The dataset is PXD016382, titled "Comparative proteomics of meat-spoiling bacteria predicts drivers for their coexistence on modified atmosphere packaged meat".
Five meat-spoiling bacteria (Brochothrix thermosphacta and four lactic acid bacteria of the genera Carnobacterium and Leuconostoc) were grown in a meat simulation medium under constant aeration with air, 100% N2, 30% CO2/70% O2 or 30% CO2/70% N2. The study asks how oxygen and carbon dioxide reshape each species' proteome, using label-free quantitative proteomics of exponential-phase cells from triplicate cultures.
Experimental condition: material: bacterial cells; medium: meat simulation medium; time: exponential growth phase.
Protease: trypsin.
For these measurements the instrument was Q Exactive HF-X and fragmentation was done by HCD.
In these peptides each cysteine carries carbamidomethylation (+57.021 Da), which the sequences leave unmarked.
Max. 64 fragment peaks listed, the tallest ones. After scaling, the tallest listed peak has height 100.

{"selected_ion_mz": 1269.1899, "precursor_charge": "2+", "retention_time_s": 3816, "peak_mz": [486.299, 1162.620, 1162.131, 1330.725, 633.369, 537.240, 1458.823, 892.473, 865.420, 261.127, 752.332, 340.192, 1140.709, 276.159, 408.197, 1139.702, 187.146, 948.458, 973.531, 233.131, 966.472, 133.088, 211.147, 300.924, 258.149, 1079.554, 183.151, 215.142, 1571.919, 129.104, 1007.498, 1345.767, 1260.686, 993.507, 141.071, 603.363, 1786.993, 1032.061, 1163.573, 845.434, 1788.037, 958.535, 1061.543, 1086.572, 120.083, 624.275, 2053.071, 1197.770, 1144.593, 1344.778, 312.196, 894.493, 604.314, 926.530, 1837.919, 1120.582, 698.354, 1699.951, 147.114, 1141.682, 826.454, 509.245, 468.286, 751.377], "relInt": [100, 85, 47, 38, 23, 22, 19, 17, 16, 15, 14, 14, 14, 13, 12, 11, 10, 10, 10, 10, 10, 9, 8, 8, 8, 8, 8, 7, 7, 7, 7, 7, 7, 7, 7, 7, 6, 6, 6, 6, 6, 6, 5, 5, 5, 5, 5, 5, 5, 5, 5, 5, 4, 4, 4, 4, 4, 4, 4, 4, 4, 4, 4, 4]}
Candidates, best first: {"TLPYFESGAIKPIIDCVFPLEK": "99%"}
PTMs: only the fixed ones; Calculated mass: 2536.3287 Da; Intensity explained: 65%; Bond coverage: 16 of 21; Measured neutral mass: 2536.365 Da; Order not shown by the fragments: T1-L2, G8-A9, P12-I13, C16-V17, P19-L20
Fragment annotation: 120.083 (imm(F)), 129.104 (y1-18), 147.114 (y1), 183.151 (int LP-28), 187.146 (a2), 211.147 (int LP), 215.142 (b2), 233.131 (int PY-28), 258.149 (y2-18), 261.127 (int PY), 276.159 (y2), 312.196 (b3), 340.192 (int PLE), 408.197 (int PYF), 468.286 (y4-18), 486.299 (y4), 537.240 (int PYFE), 604.314 (b5-18), 624.275 (int PYFES), 633.369 (y5), 751.377 (b6), 892.473 (y7), 948.458 (b9-18), 958.535 (y17(2+)), 966.472 (b9), 1007.498 (y8), 1032.061 (y18(2+)), 1061.543 (b10-18), 1079.554 (b10), 1120.582 (y9), 1162.131 (y20(2+)), 1260.686 (precursor-17(2+)), 1330.725 (y11), 1458.823 (y12), 1571.919 (y13), 1699.951 (y15), 1786.993 (y16)